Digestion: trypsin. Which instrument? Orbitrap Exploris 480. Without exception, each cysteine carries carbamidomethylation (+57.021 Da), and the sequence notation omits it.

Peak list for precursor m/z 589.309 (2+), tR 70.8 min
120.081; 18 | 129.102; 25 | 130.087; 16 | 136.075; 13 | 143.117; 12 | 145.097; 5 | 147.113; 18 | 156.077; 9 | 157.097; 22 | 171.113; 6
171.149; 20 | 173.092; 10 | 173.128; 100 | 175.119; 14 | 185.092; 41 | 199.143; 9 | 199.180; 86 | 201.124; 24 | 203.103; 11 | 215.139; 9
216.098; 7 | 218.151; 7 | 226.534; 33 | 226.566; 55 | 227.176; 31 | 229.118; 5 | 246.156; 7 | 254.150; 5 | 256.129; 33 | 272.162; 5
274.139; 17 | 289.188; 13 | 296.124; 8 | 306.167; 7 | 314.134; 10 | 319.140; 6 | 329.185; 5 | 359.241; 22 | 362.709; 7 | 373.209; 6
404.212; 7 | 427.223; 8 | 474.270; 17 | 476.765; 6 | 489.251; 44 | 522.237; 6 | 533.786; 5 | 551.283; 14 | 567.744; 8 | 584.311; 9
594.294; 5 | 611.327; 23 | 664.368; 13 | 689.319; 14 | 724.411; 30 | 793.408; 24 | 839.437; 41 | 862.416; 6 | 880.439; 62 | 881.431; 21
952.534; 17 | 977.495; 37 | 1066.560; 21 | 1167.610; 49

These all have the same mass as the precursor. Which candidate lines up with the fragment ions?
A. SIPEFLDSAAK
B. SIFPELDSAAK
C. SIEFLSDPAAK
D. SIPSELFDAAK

D: SIPSELFDAAK. Matched b and y ions by option: 8 for A, 6 for B, 6 for C and 11 for D.

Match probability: 99%
Peak assignments:
147.113  y1
218.151  y2
289.188  y3
404.212  y4
551.283  y5
664.368  y6
793.408  y7
880.439  y8
977.495  y9
489.251  y9++
201.124  b2
129.102  y1-H2O
130.087  y1-NH3
272.162  y3-NH3
173.128  a2
296.124  int PSE-H2O
314.134  int PSE
689.319  int PSELFD
120.081  imm(F)